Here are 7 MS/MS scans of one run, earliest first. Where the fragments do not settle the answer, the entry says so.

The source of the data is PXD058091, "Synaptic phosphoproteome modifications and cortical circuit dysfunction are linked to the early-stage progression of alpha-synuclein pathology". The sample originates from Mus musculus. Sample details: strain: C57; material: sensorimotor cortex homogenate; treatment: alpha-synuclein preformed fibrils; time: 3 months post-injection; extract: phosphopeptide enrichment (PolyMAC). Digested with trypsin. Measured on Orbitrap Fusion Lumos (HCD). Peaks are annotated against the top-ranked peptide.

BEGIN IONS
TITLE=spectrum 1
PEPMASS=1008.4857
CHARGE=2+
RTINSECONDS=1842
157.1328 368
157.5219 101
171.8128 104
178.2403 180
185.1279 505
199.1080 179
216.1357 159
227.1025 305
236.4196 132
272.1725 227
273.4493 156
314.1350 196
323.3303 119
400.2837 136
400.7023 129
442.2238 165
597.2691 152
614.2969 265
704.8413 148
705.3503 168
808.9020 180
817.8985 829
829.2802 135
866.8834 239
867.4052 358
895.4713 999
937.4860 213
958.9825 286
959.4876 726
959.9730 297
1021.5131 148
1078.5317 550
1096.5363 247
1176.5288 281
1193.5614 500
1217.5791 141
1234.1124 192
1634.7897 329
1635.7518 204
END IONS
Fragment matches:
* 272.1725 = y2
* 614.2969 = y5
* 895.4713 = y8
* 866.8834 = y16^2
* 185.1279 = b2
* 597.2691 = y5-17
* 1021.5131 = y10-98
* 1078.5317 = y11-98
* 1193.5614 = y12-98
* 704.8413 = y14-98^2
* 1634.7897 = y16-98
* 817.8985 = y16-98^2
* 157.1328 = a2
* 959.4876 = precursor-98^2
* 199.1080 = internal-PE-28
* 216.1357 = internal-SK
* 227.1025 = internal-PE
* 314.1350 = internal-PES
Shortlist:
1. AIVPESKN[Deamidated]GGS[Phospho]PALNNNPR [0.90]
Order not fixed by the main ion series: A1-I2, P4-S11, P12-L14, P18-R19

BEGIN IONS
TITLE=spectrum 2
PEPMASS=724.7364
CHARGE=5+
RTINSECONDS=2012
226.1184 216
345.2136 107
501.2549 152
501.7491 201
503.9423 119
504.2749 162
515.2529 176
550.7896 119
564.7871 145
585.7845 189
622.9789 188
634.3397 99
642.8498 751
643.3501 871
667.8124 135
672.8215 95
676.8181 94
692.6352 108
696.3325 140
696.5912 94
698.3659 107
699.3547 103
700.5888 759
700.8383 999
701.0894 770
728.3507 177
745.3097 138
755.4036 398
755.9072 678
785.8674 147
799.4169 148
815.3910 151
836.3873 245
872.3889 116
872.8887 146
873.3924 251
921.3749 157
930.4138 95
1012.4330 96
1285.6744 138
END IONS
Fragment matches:
* 345.2136 = y3
* 642.8498 = y13^2
* 755.4036 = y15^2
* 503.9423 = y15^3
* 672.8215 = b12^2
* 634.3397 = y13-17^2
* 698.3659 = y14-17^2
* 921.3749 = b17-18^2
* 504.2749 = y15^3 13C
* 643.3501 = y13^2 13C
* 755.9072 = y15^2 13C
Shortlist:
1. KQHSDPVC[Carbamidomethyl]PSHAGAGY[Phospho]SYSPQPSRPGSLGTSPTK as its M+1 isotope [0.25]
2. KQHSDPVC[Carbamidomethyl]PSHAGAGYSY[Phospho]SPQPSRPGSLGTSPTK as its M+1 isotope [0.15]
3. KQHSDPVC[Carbamidomethyl]PSHAGAGYSYS[Phospho]PQPSRPGSLGTSPTK as its M+1 isotope [0.10]

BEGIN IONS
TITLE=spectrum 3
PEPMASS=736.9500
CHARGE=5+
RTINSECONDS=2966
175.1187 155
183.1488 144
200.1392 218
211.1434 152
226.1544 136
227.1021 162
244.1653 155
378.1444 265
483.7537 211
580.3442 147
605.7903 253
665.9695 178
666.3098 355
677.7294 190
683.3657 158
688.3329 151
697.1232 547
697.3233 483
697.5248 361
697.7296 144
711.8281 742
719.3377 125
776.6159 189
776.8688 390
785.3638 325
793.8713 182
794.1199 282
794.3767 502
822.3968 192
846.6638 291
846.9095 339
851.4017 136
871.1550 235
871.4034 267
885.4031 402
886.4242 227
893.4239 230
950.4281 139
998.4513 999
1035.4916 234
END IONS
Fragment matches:
* 175.1187 = y1
* 483.7537 = y7^2
* 605.7903 = y9^2
* 711.8281 = y11^2
* 785.3638 = y12^2
* 885.4031 = y14^2
* 998.4513 = y16^2
* 665.9695 = y16^3
* 893.4239 = y22^3
* 200.1392 = b2
* 378.1444 = internal-PLS[Phospho]
* 666.3098 = y16^3 13C
Shortlist:
1. AKPLS[Phospho]PEAQPKEEAKPEAEFPDEDEETRLYR as its M+1 isotope [0.90]
Order not fixed by the main ion series: A1-K2, P3-Q9, P10-K15, P16-E17, A18-E19, P21-D22, E23-D24, E25-Y30

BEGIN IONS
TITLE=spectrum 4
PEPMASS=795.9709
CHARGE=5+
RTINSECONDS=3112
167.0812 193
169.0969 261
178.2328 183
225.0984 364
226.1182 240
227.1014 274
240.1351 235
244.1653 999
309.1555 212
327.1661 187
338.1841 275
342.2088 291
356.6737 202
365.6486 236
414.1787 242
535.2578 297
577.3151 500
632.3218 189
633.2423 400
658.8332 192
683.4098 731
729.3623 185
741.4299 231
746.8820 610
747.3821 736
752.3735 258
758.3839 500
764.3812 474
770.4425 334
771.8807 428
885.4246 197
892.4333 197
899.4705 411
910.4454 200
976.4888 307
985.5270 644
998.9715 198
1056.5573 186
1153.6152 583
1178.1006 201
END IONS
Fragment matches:
* 244.1653 = y2
* 683.4098 = y7
* 342.2088 = y7^2
* 770.4425 = y8
* 985.5270 = y11
* 1056.5573 = y12
* 1153.6152 = y13
* 577.3151 = y13^2
* 1178.1006 = y23^2
* 633.2423 = b6-98
* 365.6486 = b7-98^2
* 414.1787 = b8-98^2
* 226.1182 = internal-PGA
* 240.1351 = internal-PAA
* 327.1661 = internal-SPAA
Shortlist:
1. GNKS[Phospho]PS[Phospho]PPPDGSPAATPEIRVN[Deamidated]HEPEPASGASPGATIPK [0.75]
2. GNKS[Phospho]PS[Phospho]PPPDGSPAATPEIRVNHEPEPASGASPGATIPK as its M+1 isotope [0.10]

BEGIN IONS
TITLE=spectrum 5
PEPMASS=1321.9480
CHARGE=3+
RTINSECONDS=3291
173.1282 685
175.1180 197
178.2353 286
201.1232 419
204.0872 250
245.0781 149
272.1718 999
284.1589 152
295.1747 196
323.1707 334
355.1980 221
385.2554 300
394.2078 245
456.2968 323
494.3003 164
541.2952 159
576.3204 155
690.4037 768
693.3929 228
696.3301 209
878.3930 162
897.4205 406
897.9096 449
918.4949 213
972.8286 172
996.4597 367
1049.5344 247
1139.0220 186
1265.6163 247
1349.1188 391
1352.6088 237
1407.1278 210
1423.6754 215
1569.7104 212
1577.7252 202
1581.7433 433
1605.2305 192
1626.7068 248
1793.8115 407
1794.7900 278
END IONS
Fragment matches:
* 175.1180 = y1
* 272.1718 = y2
* 385.2554 = y3
* 456.2968 = y4
* 690.4037 = y6
* 918.4949 = y8
* 1049.5344 = y9
* 1265.6163 = y11
* 1423.6754 = y13
* 1581.7433 = y15
* 1793.8115 = y17
* 897.4205 = y17^2
* 996.4597 = y19^2
* 1139.0220 = y22^2
* 1626.7068 = y32^2
* 201.1232 = b2
* 541.2952 = b6
* 576.3204 = y5-17
* 394.2078 = y7-17^2
* 1577.7252 = y32-98^2
* 1794.7900 = y36-18^2
* 693.3929 = b8-18
* 173.1282 = a2
* 284.1589 = internal-PSV
* 355.1980 = internal-PSVA
Shortlist:
1. TVVGPSVAPGNTAPS[Phospho]PSSPTSPTPDGTASSEMNNPHAIPR as its M+1 isotope [0.45]
2. TVVGPSVAPGNTAPSPSS[Phospho]PTSPTPDGTASSEMNNPHAIPR as its M+1 isotope [0.25]
3. TVVGPSVAPGNT[Phospho]APSPSSPTSPTPDGTASSEMNNPHAIPR as its M+1 isotope [0.10]
4. TVVGPSVAPGNTAPSPS[Phospho]SPTSPTPDGTASSEMNNPHAIPR as its M+1 isotope [0.05]

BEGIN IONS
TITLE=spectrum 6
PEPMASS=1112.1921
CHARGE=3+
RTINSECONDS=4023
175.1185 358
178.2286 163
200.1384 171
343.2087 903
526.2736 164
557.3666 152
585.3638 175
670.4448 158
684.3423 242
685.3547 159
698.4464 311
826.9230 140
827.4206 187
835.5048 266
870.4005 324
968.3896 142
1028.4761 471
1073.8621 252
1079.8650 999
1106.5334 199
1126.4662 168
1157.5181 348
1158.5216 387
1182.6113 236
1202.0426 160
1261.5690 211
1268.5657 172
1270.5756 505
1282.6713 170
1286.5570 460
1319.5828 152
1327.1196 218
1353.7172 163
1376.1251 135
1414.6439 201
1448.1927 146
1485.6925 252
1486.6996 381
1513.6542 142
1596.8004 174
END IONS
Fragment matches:
* 175.1185 = y1
* 343.2087 = y3
* 968.3896 = y10
* 1126.4662 = y12
* 870.4005 = y18^2
* 585.3638 = b5
* 698.4464 = b6
* 835.5048 = b7
* 1182.6113 = b10
* 826.9230 = b15^2
* 526.2736 = y6-98
* 684.3423 = y8-98
* 1028.4761 = y12-98
* 1157.5181 = y13-98
* 1286.5570 = y14-98
* 1414.6439 = y15-98
* 1485.6925 = y16-98
* 557.3666 = a5
* 1106.5334 = precursor-17^3
* 200.1384 = internal-AK
* 827.4206 = b15^2 13C
* 1158.5216 = y13-98 13C
* 1486.6996 = y16-98 13C
Shortlist:
1. KLETLLHSMEVAQN[Deamidated]GVAKEEGTGESAGGS[Phospho]PAR [0.85]
2. KLETLLHSMEVAQ[Deamidated]NGVAKEEGTGESAGGS[Phospho]PAR [0.05]
Order not fixed by the main ion series: K1-L5, S8-E10, V11-N14, V16-E20, G21-T22, G23-S29, P30-A31

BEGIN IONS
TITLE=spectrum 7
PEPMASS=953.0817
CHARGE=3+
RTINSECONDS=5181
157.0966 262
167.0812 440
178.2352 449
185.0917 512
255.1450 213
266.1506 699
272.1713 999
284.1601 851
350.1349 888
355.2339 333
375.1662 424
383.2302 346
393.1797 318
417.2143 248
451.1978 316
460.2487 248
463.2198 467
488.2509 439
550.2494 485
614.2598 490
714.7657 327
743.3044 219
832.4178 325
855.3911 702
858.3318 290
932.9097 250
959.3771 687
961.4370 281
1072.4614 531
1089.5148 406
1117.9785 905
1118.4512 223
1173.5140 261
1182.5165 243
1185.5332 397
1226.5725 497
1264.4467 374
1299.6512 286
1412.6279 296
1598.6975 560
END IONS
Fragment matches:
* 451.1978 = y4
* 614.2598 = y5
* 743.3044 = y6
* 858.3318 = y7
* 959.3771 = y8
* 1072.4614 = y9
* 1185.5332 = y10
* 1264.4467 = b12-18
Shortlist:
1. HVTS[Phospho]NASDSESSYLILITDEYGC[Carbamidomethyl]SK as its M+1 isotope [0.30]
2. HVTSNAS[Phospho]DSESSYLILITDEYGC[Carbamidomethyl]SK as its M+1 isotope [0.25]
3. HVT[Phospho]SNASDSESSYLILITDEYGC[Carbamidomethyl]SK as its M+1 isotope [0.20]
4. HVTSNASDS[Phospho]ESSYLILITDEYGC[Carbamidomethyl]SK as its M+1 isotope [0.10]